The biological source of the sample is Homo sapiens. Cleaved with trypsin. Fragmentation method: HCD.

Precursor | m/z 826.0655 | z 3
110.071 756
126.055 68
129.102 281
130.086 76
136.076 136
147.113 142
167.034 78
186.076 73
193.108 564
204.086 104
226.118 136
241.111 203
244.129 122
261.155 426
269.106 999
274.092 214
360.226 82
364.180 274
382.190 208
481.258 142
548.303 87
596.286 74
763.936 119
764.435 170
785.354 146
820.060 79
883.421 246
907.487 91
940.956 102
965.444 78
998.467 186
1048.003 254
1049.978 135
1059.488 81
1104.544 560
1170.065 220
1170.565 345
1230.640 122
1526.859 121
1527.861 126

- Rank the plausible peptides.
  HMLVDDDYTRPPEPVYSTVNK (99%)

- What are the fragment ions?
  110.071 (Imm-H); 129.102 (y1-H2O); 130.086 (y1-NH3); 136.076 (Imm-Y); 147.113 (y1); 241.111 (a2); 244.129 (y2-NH3); 261.155 (y2); 269.106 (b2); 360.226 (y3); 364.180 (b3-H2O); 382.190 (b3); 481.258 (b4); 548.303 (y5); 596.286 (b5); 785.354 (b13++); 820.060 (p-H2O+++); 883.421 (b15++); 907.487 (y8); 940.956 (y16++); 998.467 (y17++); 1048.003 (y18++); 1049.978 (b18-H2O++); 1104.544 (y19++); 1170.065 (y20++); 1170.565 (y20++ isotope); 1230.640 (y11)

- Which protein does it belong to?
  Disks large homolog 2 (DLG2, Q15700), residues 333 to 353.